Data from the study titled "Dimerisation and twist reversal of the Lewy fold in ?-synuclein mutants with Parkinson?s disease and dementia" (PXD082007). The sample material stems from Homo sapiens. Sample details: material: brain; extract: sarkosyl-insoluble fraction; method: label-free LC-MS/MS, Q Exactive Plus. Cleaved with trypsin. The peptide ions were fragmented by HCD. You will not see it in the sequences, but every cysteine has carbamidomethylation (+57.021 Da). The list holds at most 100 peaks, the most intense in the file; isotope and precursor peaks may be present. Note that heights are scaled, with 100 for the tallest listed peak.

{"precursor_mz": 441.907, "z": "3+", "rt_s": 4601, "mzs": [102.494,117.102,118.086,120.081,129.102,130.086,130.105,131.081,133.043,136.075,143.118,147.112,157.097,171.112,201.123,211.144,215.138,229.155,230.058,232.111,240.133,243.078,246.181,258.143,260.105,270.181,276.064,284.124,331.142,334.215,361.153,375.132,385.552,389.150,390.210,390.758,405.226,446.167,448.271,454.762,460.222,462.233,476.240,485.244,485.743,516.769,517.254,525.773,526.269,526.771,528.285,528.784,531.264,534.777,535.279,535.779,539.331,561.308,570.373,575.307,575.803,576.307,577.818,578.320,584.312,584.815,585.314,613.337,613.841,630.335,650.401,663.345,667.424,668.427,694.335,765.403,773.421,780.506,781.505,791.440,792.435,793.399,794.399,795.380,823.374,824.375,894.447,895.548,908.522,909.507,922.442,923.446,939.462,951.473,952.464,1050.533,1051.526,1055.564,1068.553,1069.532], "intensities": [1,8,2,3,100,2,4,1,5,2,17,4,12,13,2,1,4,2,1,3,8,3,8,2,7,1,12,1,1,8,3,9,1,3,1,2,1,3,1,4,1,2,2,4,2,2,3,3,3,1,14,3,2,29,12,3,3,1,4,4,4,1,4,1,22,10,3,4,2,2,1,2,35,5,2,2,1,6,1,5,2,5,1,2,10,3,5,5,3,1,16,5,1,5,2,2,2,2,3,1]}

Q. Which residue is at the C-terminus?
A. It is valine (V).

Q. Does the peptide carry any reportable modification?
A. None.

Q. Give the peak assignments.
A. a2+ = 129.10 | y8++ = 534.78 | y9++ = 584.31 | b2+ = 157.10 | y8++ isotope = 535.28 | y9++ isotope = 584.82 | y2+ = 246.18 | internal EK-H2O = 240.13 | internal VC = 260.11 | imm C(cam) = 133.04 | y7++ = 454.76 | y9-H2O++ = 575.31 | a2+ isotope = 130.11 | y8-NH3++ = 526.27 | internal VCTR = 517.25 | y8+ = 1068.55 | y7+ = 908.52 | y9++ 2nd isotope = 585.31 | internal VC-CO = 232.11 | y8-H2O++ = 525.77 | internal VCT = 361.15 | y8++ 2nd isotope = 535.78 | y2-NH3+ = 229.16 | internal EK = 258.14 | y8-H2O+ = 1050.53 | imm Y = 136.08 | b9-NH3++ = 531.26 | y1+ = 118.09 | internal VVCT = 460.22 | y8-NH3++ isotope = 526.77

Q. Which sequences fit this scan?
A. GVVCTRIYEKV (secure)
Looks chimeric with: VAVCDIPPRGLK (3+), giving y1+ = 147.11 | b2+ = 171.11 | b3+ = 270.18 | y5+ = 570.37 | y6+ = 667.42 | y7+ = 780.51 | y9+ = 1055.56